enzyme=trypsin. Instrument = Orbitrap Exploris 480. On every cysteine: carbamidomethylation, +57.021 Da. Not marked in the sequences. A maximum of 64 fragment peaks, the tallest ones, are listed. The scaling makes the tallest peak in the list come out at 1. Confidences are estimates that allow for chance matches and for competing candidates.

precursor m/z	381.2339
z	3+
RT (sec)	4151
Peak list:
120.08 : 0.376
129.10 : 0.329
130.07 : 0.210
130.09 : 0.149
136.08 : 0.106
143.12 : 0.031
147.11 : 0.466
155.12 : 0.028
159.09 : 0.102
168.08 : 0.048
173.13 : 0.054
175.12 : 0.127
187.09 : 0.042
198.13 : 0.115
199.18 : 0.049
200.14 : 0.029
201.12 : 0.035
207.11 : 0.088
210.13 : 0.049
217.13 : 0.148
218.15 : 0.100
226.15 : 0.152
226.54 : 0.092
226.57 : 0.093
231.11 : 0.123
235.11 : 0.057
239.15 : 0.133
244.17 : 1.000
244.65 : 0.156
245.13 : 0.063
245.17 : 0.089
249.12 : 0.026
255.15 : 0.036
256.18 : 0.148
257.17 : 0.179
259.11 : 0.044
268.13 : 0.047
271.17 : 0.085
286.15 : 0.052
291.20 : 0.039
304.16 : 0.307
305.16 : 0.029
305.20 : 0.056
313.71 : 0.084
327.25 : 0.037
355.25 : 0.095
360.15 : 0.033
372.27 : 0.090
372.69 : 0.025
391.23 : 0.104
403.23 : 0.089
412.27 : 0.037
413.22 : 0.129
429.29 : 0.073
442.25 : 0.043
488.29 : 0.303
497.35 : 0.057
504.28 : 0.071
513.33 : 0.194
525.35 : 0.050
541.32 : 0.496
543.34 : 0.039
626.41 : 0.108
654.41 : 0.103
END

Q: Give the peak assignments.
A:
ion	m/z
b2-NH3 2+	120.08
y1-H2O	129.10
y1-NH3	130.09
y1	147.11
Imm-W	159.09
internal-PF-CO	217.13
y2-H2O	226.15
b2-NH3	239.15
y2	244.17
y4 2+	244.65
internal-PF	245.13
b2	256.18
b4 2+	271.17
internal-VW	286.15
a3	327.25
b3	355.25
y3	391.23
internal-RVW	442.25
y4	488.29
a4	513.33
b4	541.32
a5	626.41
b5	654.41

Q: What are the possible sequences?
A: VRVWLPFPK
Confidence: 0.99
Also possible: none

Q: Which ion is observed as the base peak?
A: m/z 244.17, ion y2, the last 2 residues (PK), charge 1+.

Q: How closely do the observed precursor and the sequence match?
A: m/z (calc) = 381.2342; error = -0.8 ppm.

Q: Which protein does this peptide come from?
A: Transglutaminase-like enzyme, predicted cysteine protease (Ferpe_2004, H9UEV9), residues 170 to 178.